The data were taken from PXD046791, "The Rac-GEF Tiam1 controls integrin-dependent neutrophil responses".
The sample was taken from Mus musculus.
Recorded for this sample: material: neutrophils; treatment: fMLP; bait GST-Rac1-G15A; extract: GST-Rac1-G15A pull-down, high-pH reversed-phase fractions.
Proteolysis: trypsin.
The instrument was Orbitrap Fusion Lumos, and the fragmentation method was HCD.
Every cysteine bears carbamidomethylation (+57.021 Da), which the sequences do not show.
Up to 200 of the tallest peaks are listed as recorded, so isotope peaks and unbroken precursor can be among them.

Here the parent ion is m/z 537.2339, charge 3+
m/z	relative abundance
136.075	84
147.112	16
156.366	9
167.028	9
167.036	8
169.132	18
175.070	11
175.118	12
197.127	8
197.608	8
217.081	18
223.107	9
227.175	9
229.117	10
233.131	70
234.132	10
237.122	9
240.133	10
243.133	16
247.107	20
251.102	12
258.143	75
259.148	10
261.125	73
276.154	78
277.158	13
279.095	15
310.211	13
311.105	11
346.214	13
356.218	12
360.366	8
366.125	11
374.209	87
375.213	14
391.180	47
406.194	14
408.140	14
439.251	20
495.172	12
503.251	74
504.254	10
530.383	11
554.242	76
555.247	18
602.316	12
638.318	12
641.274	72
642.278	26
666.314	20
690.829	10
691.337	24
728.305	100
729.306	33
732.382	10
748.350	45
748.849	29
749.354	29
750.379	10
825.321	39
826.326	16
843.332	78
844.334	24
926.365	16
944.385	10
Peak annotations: 136.075: immonium Y, 147.112: y1+, 175.070: internal SS, 197.127: b2-CH4SO+, 217.081: internal TD, 223.107: internal SY-CO, 227.175: internal LL, 233.131: a2+, 234.132: a2+ iso1, 243.133: internal LE, 251.102: internal SY, 258.143: y2-H2O+, 259.148: y2-H2O+ iso1, 261.125: b2+, 276.154: y2+, 277.158: y2+ iso1, 279.095: internal YD, 310.211: b3-CH4SO+, 346.214: a3+, 356.218: internal LLE, 366.125: internal SYD, 374.209: b3+, 375.213: b3+ iso1, 391.180: y3+, 406.194: internal LEY, 408.140: internal YDE, 439.251: b4-CH4SO+, 495.172: internal SYDE, 503.251: b4+, 504.254: b4+ iso1, 554.242: y4+, 555.247: y4+ iso1, 602.316: b5-CH4SO+, 638.318: a5+, 641.274: y5+, 642.278: y5+ iso1, 666.314: b5+, 728.305: y6+, 729.306: y6+ iso1, 825.321: y7-H2O+, 826.326: y7-H2O+ iso1, 843.332: y7+, 844.334: y7+ iso1, 926.365: y8-H2O+, 944.385: y8+
What it could be: {"M[Oxidation]LLEYTDSSYDEK": 0.99}
Elemental formula: C69H104N14O28S
Calculated mass: 1608.6865 Da
Precursor error: -4.1 ppm
Intensity explained: 83%
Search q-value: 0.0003
Neutral mass: 1608.680 Da
Residues the ladder does not order: M1-L2